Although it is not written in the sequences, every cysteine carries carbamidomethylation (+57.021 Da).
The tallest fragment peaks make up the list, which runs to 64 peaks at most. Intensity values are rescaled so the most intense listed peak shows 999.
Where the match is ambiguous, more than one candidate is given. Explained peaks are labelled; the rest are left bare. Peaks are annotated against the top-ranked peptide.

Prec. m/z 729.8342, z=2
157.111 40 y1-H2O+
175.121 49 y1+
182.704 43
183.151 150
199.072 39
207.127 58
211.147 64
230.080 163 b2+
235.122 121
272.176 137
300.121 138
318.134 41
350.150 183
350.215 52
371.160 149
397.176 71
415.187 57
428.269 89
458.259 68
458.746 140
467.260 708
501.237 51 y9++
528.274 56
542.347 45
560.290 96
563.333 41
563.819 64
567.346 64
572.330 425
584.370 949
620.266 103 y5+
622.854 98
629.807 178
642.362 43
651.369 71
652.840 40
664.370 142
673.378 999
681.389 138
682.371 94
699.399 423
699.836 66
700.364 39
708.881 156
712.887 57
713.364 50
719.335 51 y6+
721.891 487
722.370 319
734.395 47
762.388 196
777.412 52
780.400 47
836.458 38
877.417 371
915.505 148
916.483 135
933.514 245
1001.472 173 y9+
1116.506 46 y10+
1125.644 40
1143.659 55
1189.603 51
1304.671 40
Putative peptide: DNIDPNAVGNCNR (likely)

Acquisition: Species sampled: Homo sapiens. Sample conditions: strain: HK-2; material: cells; treatment: sodium oxalate. Protease for the digest: trypsin. MS2 spectra: HCD, acquired on Q Exactive.